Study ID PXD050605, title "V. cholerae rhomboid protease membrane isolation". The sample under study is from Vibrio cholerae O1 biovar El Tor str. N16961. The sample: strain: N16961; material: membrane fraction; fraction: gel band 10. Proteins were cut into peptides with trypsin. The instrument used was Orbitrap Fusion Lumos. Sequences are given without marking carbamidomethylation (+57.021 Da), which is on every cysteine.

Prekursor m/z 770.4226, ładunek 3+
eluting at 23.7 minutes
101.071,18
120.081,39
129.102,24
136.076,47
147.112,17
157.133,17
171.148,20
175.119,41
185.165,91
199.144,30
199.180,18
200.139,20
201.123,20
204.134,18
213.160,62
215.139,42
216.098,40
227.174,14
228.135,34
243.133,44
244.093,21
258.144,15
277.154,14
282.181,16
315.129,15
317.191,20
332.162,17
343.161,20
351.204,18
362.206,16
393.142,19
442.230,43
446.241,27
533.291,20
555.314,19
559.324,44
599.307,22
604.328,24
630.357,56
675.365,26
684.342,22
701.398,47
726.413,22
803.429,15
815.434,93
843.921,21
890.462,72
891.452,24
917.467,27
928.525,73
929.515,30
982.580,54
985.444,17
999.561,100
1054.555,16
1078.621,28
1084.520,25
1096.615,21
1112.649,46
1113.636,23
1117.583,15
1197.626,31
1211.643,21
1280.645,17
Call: VINDIADQTNLLALNAAIEAAR
P(correct): 99%
Next best: none
Formula: C99H169N29O34 | Theoretical neutral mass: 2308.2387 Da | Matched intensity: 56% | Bonds covered: 14 of 21 | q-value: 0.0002 | Precursor neutral mass: 2308.246 Da
Assignments:
101.071,18 "imm Q"
120.081,39 "n/a"
129.102,24 "n/a"
136.076,47 "n/a"
147.112,17 "n/a"
157.133,17 "n/a"
171.148,20 "n/a"
175.119,41 "y1"
185.165,91 "a2"
199.144,30 "n/a"
199.180,18 "int(LL-CO)"
200.139,20 "int(IN-CO)"
201.123,20 "n/a"
204.134,18 "n/a"
213.160,62 "b2"
215.139,42 "int(IE-CO)"
216.098,40 "int(TN)"
227.174,14 "int(LL)"
228.135,34 "int(IN)"
243.133,44 "int(IE)"
244.093,21 "int(DQ)"
258.144,15 "n/a"
277.154,14 "n/a"
282.181,16 "n/a"
315.129,15 "int(ADQ)"
317.191,20 "y3"
332.162,17 "n/a"
343.161,20 "int(IND)"
351.204,18 "y7++"
362.206,16 "n/a"
393.142,19 "n/a"
442.230,43 "b4"
446.241,27 "y4"
533.291,20 "n/a"
555.314,19 "b5"
559.324,44 "y5"
599.307,22 "n/a"
604.328,24 "n/a"
630.357,56 "y6"
675.365,26 "n/a"
684.342,22 "n/a"
701.398,47 "y7"
726.413,22 "n/a"
803.429,15 "n/a"
815.434,93 "y8"
843.921,21 "n/a"
890.462,72 "n/a"
891.452,24 "n/a"
917.467,27 "n/a"
928.525,73 "y9"
929.515,30 "n/a"
982.580,54 "n/a"
985.444,17 "n/a"
999.561,100 "y10"
1054.555,16 "n/a"
1078.621,28 "n/a"
1084.520,25 "b10"
1096.615,21 "n/a"
1112.649,46 "y11"
1113.636,23 "n/a"
1117.583,15 "n/a"
1197.626,31 "b11"
1211.643,21 "n/a"
1280.645,17 "n/a"